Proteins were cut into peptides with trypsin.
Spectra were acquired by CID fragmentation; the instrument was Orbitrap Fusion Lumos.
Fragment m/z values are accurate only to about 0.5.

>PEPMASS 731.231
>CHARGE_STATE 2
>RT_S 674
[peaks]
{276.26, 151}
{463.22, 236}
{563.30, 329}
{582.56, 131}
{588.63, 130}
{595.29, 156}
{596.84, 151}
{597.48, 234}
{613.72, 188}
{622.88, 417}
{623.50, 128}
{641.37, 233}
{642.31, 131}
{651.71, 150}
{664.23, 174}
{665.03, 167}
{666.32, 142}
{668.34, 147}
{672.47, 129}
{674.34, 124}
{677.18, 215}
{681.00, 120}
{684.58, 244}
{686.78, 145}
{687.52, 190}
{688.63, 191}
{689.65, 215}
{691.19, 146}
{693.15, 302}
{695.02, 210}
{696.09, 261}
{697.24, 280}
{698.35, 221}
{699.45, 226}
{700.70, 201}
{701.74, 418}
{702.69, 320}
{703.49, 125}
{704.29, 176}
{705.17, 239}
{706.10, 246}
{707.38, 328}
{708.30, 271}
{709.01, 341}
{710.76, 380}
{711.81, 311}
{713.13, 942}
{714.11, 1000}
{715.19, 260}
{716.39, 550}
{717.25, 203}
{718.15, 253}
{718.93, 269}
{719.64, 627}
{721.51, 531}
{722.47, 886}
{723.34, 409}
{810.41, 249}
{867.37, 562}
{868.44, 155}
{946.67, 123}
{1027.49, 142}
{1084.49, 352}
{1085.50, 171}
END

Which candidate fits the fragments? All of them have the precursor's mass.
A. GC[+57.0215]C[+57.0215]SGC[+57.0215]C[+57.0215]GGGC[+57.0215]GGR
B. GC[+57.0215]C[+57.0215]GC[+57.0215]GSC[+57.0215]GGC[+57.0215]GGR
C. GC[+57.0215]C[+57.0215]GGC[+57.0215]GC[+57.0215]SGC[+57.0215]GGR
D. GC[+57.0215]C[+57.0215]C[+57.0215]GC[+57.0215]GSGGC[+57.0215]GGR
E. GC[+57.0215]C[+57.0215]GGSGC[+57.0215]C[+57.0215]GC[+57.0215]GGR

The answer is GC[+57.0215]C[+57.0215]GC[+57.0215]GSC[+57.0215]GGC[+57.0215]GGR, option B. Matched b and y fragment ions: 4 for A, 10 for B, 7 for C, 7 for D and 5 for E.

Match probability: 99%
Explained peaks: y(6) = 563.30; b(5) = 595.29; y(12)^2 = 622.88; precursor-H2O^2 = 722.47; y(7) = 723.34; y(8) = 810.41; y(9) = 867.37; y(9) iso1 = 868.44; y(10) = 1027.49; y(11) = 1084.49; y(11) iso1 = 1085.50